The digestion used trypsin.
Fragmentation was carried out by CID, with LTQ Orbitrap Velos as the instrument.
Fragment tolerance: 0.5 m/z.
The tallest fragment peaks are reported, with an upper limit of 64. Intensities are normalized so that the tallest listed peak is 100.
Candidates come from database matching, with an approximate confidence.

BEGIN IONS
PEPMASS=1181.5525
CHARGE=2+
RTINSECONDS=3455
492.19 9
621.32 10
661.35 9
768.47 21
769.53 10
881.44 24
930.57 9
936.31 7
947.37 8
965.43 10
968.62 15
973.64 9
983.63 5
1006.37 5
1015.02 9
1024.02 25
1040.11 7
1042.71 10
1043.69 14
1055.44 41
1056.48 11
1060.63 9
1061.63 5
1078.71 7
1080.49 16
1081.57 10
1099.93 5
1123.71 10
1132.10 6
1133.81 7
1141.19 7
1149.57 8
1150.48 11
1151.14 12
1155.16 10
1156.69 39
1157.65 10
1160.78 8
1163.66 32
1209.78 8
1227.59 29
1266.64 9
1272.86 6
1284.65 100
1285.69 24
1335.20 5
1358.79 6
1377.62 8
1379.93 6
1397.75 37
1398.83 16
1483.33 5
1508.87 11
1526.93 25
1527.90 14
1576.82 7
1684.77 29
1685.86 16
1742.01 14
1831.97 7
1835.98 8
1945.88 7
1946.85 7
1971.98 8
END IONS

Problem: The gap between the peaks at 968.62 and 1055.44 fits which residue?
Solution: Observed difference: 86.82. Matching residue: serine (S). Residue mass: 87.03.

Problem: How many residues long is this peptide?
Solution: 22 residues.

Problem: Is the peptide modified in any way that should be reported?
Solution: Yes. Mods: oxidation on M6.

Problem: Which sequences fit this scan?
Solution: TTITNM[Oxidation]GTELGATSSLFETDEK
How sure: 0.99

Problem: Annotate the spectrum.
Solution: 1284.65 is y12, 1055.44 is y9, 1156.69 is y10, 1397.75 is y13, 1227.59 is y11, 1684.77 is y16, 1024.02 is y19++, 1526.93 is y14, 1285.69 is y12 13C, 881.44 is y7, 768.47 is y6, 1685.86 is y16 13C, 1398.83 is y13 13C, 1080.49 is y20++, 968.62 is y8, 1527.90 is y14 13C, 1742.01 is b17, 1056.48 is y9 13C, 1508.87 is y14-H2O, 1157.65 is y10 13C, 769.53 is y6 13C, 965.43 is b9, 621.32 is y5, 1015.02 is y19-H2O++, 661.35 is b6-NH3, 973.64 is y18++, 1266.64 is y12-H2O, 492.19 is y4, 1060.63 is b10-H2O, 947.37 is b9-H2O, 1209.78 is y11-H2O, 1971.98 is b19, 1377.62 is b14-NH3, 1078.71 is b10, 1576.82 is b16-H2O, 1946.85 is y18 13C, 1831.97 is y17, 1945.88 is y18

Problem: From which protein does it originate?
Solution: Aconitate hydratase (FQA18_03060, A0A6C0UX41), residues 208 to 229; it is shared, with other genes numbering 1.

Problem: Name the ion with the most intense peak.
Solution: The peak at m/z 1284.65 is the ion y12, which here means the last 12 residues (GATSSLFETDEK), charge 1+.

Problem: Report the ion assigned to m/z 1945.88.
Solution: The peak at m/z 1945.88 belongs to y18, i.e. the last 18 residues (NMGTELGATSSLFETDEK), charge 1+.